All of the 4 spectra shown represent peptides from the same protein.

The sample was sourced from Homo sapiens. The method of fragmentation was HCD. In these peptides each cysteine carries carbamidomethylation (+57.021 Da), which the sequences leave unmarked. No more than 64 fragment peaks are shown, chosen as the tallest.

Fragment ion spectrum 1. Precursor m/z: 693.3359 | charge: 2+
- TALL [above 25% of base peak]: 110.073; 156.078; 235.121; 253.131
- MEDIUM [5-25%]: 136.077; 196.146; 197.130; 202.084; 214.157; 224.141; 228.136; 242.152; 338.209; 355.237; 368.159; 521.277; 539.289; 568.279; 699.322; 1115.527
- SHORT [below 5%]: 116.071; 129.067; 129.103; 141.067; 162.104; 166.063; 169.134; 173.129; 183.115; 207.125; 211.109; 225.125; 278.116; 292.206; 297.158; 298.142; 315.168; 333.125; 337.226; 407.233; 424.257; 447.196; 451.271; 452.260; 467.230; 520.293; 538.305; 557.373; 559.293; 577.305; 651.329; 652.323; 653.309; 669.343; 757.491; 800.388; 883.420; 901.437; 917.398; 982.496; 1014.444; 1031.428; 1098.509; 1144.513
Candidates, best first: {"QLLNSMMTVDPH": 0.99}
Fragment ions: {"y2-H2O": 235.121, "y2": 253.131, "y1": 156.078, "imm. H": 110.073, "a2": 214.157, "b10-H2O": 1115.527, "b2-H2O": 224.141, "b5-NH3": 539.289, "b2": 242.152, "b3-NH3": 338.209, "y6": 699.322, "b3": 355.237, "y3": 368.159, "int LN": 228.136, "y5": 568.279, "int NS": 202.084, "b2-NH3": 225.125, "b3-H2O": 337.226, "b4-H2O": 451.271, "b6-H2O": 669.343, "b4-NH3": 452.260, "int NSM": 333.125, "int LNS": 315.168, "int LNS-H2O": 297.158, "b7-H2O": 800.388, "y9": 1031.428, "int MTVD": 447.196, "y4": 467.230, "y8": 917.398, "y10": 1144.513, "b8-H2O": 901.437, "b5-H2O": 538.305}

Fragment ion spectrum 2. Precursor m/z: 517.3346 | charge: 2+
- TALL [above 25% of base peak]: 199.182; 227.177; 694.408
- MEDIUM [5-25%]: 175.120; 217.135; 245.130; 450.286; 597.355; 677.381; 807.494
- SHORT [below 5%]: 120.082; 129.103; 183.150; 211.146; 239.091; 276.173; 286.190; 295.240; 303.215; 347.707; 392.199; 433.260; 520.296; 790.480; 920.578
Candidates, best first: {"LLLPFFKR": 0.99}
Fragment ions: {"y5": 694.408, "a2": 199.182, "b2": 227.177, "y6": 807.494, "y1": 175.120, "y4": 597.355, "y3": 450.286, "int PF": 245.130, "int PF-CO": 217.135, "y5-NH3": 677.381, "int FK": 276.173, "y5 2+": 347.707, "y2": 303.215, "int LP": 211.146, "y3-NH3": 433.260, "y7": 920.578, "int PFFK": 520.296, "int PFF": 392.199, "imm. F": 120.082, "int LP-CO": 183.150, "y2-NH3": 286.190}

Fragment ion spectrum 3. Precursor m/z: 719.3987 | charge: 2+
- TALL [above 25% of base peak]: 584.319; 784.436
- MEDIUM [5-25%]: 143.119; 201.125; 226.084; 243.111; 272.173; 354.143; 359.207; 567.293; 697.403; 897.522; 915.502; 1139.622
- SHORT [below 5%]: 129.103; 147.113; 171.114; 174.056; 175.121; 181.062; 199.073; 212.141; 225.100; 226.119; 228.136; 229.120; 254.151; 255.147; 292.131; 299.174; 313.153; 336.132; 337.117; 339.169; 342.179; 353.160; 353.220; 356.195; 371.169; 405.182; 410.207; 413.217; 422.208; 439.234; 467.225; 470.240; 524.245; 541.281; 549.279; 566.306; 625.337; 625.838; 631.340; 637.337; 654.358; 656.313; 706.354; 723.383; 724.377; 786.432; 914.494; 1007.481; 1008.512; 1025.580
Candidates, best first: {"AVQNQLSIPQSPR": 0.99}
Fragment ions: {"y5": 584.319, "y7": 784.436, "y8": 897.522, "y6": 697.403, "int QN": 243.111, "int LS": 201.125, "y2": 272.173, "y10": 1139.622, "a2": 143.119, "y5-NH3": 567.293, "y3": 359.207, "int QNQ": 371.169, "b3": 299.174, "y9": 1025.580, "int PQS": 313.153, "y1": 175.121, "b5-NH3": 524.245, "b5": 541.281, "b2": 171.114, "b7-H2O": 723.383, "y3-NH3": 342.179, "b6-NH3": 637.337, "int VQ": 228.136, "y2-NH3": 255.147, "b6": 654.358, "int NQL": 356.195, "int PQ": 226.119, "b4": 413.217, "y5-H2O": 566.306, "y11-NH3 2+": 625.838, "y11-H2O 2+": 625.337, "y4-NH3": 470.240, "int PQSP": 410.207}

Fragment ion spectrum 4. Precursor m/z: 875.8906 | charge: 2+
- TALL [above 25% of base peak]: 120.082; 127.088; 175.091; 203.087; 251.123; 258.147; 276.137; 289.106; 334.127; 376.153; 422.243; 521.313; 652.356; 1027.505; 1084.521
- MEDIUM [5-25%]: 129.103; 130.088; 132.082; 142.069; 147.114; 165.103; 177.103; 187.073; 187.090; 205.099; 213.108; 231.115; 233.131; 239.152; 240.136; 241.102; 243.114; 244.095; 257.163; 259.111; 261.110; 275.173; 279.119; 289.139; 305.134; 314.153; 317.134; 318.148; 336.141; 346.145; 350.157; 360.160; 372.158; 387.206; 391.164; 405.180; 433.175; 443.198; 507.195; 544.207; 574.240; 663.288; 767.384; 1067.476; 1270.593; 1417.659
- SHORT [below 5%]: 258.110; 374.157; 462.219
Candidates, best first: {"AMMFGEGPYDMVFQK": 0.99}
Fragment ions: {"b2": 203.087, "y9": 1084.521, "a2": 175.091, "imm. F": 120.082, "y3": 422.243, "int MF-CO": 251.123, "y8": 1027.505, "int FQ": 276.137, "b3": 334.127, "y5": 652.356, "int PYD": 376.153, "y2-NH3": 258.147, "y4": 521.313, "y11": 1270.593, "int FG": 205.099, "y6": 767.384, "int GPYD": 433.175, "int MFG": 336.141, "y1": 147.114, "int MF": 279.119, "y1-H2O": 129.103, "y2-H2O": 257.163, "y2": 275.173, "y1-NH3": 130.088, "int GE": 187.073, "y12": 1417.659, "int PYDM": 507.195, "int GEG": 244.095, "int FGEG": 391.164, "int FG-CO": 177.103, "int GPY": 318.148, "int DMV": 346.145}

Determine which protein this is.
Serine/threonine-protein kinase 16 (STK16, O75716).

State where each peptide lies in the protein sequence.
LLLPFFKR (96-103), AMMFGEGPYDMVFQK (227-241), AVQNQLSIPQSPR (248-260), QLLNSMMTVDPH (267-278).

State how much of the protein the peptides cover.
Coverage = 48/305 residues = 16%.